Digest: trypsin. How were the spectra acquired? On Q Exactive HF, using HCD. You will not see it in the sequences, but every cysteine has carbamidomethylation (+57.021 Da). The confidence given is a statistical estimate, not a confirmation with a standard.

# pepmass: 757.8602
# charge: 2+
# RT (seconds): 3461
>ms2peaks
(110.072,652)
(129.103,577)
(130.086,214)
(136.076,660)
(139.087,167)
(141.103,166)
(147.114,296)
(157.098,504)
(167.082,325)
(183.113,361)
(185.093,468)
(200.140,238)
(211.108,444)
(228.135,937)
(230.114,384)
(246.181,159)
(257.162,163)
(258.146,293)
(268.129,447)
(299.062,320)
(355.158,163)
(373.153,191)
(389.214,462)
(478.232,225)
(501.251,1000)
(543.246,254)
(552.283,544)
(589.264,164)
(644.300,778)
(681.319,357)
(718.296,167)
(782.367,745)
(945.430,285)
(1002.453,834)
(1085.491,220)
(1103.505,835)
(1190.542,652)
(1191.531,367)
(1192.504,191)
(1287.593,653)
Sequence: INPSTGYTEYNQK
ID confidence: high, 99%
Lower-ranked matches: nothing close
Modified residues: none
Chemical formula: C66H99N17O24
Precursor mass error: +0.6 ppm
Backbone bonds with an ion: 10 of 12
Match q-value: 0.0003
Precursor neutral mass: 1513.706 Da
Specificity: one end was not made by the enzyme
Annotation: {"147.114": "y1", "389.214": "y3", "552.283": "y4", "681.319": "y5", "782.367": "y6", "945.430": "y7", "1002.453": "y8", "1103.505": "y9", "1190.542": "y10", "1287.593": "y11", "644.300": "y11^2", "228.135": "b2", "129.103": "y1-H2O", "130.086": "y1-NH3", "257.162": "y2-H2O", "258.146": "y2-NH3", "1085.491": "y9-H2O", "543.246": "y9-H2O^2", "211.108": "b2-NH3", "200.140": "a2", "157.098": "int. PS-CO", "167.082": "int. PS-H2O", "185.093": "int. PS", "136.076": "imm Y"}